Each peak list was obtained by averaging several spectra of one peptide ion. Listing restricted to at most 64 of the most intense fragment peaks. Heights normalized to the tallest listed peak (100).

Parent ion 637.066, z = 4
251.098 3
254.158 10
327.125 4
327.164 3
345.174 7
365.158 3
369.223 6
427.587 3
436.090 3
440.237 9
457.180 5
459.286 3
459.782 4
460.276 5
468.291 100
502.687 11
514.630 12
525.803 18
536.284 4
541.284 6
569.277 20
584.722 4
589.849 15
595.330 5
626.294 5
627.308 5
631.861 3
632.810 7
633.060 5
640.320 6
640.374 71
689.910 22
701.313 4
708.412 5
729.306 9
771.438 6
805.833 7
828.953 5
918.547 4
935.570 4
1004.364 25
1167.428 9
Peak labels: y_3 +PPR at 369.223, y_8 at 935.570, y_8^2 at 468.291, y_9^2 +D at 525.803, y_10^2 +K at 589.849, y_11^2 +T at 640.374, y_12^2 +V at 689.910, y_12^3 at 460.276, y_13^2 +Y at 771.438, y_13^3 at 514.630, y_14^2 +D at 828.953, b_2 +RP at 254.158, b_3 +W at 440.237, b_4 +E at 569.277, b_5 +C(cam) at 729.306, b_5^2 at 365.158, b_7 +C(cam)D at 1004.364, b_7^2 at 502.687, b_8 +Y at 1167.428, b_12^2 at 805.833, y_5-17 at 595.330, y_6-17 at 708.412, y_8-17 at 918.547, y_8-18^2 at 459.286, y_8-17^2 at 459.782, y_11-17^2 at 631.861, a_4 at 541.284, a_5 at 701.313, parent-17^4 at 632.810, int(TKD-18) at 327.164, int(TKD) at 345.174, int(C(cam)C(cam)D) at 436.090, parent-17^4+i at 633.060
Potential peptides:
  RPWEC(cam)C(cam)DYVTKDPIISRPPR [near certain]
Formula: C111H173N33O32S2; Calculated mass: 2544.2366 Da; Order taken from the database: R1-P2, P13-R17, P18-R20

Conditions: The sample was prepared from Zea mays. MS/MS fragmentation: CID.